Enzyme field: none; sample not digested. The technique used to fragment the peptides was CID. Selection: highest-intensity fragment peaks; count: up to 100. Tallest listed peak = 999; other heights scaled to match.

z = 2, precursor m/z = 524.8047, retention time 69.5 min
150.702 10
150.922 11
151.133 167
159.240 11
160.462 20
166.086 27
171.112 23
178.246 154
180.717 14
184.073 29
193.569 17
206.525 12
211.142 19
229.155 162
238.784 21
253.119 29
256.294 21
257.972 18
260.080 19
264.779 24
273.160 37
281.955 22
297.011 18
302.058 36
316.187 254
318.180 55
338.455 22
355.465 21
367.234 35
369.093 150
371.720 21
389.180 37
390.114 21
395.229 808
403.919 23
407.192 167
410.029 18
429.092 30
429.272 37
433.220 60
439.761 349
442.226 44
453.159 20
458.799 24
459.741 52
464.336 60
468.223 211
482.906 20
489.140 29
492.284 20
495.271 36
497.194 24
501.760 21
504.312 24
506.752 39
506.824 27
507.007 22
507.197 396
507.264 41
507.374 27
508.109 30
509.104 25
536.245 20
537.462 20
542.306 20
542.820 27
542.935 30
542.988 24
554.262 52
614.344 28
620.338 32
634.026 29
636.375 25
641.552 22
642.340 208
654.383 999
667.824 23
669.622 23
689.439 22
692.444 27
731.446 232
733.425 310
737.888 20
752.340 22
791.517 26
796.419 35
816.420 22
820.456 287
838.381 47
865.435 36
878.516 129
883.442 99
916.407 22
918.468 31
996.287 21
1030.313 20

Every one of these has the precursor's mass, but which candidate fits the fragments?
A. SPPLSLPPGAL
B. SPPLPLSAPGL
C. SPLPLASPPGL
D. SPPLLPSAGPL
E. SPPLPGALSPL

The answer is E. The matched b and y ions number 2 for A, 3 for B, 2 for C, 4 for D and 9 for E.

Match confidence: 0.99
Ion assignments: y2 (229.155); y3 (316.187); a4 (367.234); b4 (395.229); y4 (429.272); b5 (492.284); b7 (620.338); y7-H2O (636.375); y7 (654.383); b8 (733.425); b9 (820.456)
Further peaks fit a co-eluting peptide: LPFHFPGSF [z=2] - y1 (166.086); b2 (211.142); y2 (253.119); y4 (407.192); b4 (495.271); y5 (554.262); b5 (642.340); b7 (796.419); b8 (883.442)